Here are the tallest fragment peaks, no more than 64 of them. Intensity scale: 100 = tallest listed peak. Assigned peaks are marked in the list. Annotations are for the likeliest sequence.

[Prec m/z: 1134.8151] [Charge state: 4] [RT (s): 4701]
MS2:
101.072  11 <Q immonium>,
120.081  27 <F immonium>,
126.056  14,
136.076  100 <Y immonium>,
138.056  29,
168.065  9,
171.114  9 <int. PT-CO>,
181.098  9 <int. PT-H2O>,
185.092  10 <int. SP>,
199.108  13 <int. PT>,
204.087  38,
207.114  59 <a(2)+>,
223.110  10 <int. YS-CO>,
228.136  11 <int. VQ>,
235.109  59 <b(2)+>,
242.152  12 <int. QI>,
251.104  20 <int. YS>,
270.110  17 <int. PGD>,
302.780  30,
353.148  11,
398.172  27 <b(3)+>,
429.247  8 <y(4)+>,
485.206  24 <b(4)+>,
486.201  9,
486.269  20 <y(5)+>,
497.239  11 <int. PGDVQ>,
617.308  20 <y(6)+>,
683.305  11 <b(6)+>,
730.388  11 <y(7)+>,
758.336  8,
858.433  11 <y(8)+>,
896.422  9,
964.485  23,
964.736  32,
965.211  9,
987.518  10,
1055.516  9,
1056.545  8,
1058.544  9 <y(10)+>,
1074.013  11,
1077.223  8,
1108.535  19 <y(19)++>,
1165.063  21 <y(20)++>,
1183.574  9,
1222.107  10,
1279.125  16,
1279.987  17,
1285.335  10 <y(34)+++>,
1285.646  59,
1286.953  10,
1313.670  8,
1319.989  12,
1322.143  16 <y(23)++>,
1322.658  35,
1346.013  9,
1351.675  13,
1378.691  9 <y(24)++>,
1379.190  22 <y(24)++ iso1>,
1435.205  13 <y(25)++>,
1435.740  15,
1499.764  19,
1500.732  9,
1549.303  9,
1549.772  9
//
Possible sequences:
  AYYSPTPGDVQNFVQIISNLLAEENRDKWEEAQLMGPNAK	probable, 90%
Modified residues: none; Formula: C201H307N53O65S; Calculated monoisotopic mass: 4535.2067 Da; Precursor error: +5.4 ppm; Bond coverage: 15 of 39; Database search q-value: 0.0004; Measured neutral mass: 4535.231 Da; Residues whose order the peaks leave open: A1-Y2, P5-T6, P7-Q15, S18-L20, A22-E30, E31-A32, P37-K40

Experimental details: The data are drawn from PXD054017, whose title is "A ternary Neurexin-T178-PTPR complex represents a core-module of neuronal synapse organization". The study's record names Mus musculus and Rattus norvegicus. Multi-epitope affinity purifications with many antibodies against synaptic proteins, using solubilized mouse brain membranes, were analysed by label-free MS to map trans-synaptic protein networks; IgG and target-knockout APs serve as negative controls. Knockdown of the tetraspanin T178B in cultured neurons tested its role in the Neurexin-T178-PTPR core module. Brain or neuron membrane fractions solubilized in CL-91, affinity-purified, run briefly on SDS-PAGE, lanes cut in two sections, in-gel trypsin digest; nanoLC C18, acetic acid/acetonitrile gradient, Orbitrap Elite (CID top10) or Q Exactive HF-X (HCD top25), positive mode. Protein cleavage by trypsin. Fragmentation was carried out by HCD.